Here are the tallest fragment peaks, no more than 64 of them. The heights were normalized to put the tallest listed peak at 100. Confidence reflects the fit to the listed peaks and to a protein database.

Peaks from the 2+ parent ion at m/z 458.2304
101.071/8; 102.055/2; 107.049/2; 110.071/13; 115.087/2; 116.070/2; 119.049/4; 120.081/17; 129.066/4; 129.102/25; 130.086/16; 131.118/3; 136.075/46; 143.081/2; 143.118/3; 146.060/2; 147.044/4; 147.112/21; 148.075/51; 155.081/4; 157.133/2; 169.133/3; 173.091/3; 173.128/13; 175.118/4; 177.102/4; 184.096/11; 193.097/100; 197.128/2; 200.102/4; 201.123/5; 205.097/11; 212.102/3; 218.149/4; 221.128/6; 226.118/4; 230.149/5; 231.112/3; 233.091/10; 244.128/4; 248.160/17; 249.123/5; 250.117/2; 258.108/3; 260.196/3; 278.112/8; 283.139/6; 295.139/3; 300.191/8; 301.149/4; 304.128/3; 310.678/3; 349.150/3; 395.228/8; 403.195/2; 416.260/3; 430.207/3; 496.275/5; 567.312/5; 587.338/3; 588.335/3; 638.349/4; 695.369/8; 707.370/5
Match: [+57.0215]-YGAATFTK (high, 90%)
PTMs: carbamidomethylation on the N-terminus; Theoretical neutral mass: 914.4498 Da; Mass error: -3.9 ppm; Intensity explained: 62%; Backbone bonds with an ion: 7 of 7; Order not shown by the fragments: none
Labelled peaks: a1 193.097, immonium Y 136.075, y1-18 129.102, y1 147.112, y2 248.160, immonium F 120.081, y1-17 130.086, b2 278.112, y3 395.228, int. GA-28 101.071, y7 695.369, int. TF-28 221.128, int. TF 249.123, y4 496.275, y5 567.312, y2-18 230.149, y6 638.349, int. GAAT 301.149, int. AAT 244.128, int. AT-18 155.081, int. AAT-18 226.118, int. GA 129.066, int. GAA 200.102, int. AT 173.091, b3 349.150, int. TF-18 231.112, a2 250.117, int. AA-28 115.087, int. AA 143.081

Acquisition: Sample from Rattus norvegicus. Sample conditions: method: nanoLC-MS/MS, data-dependent acquisition, label-free. Proteins were cut into peptides with trypsin.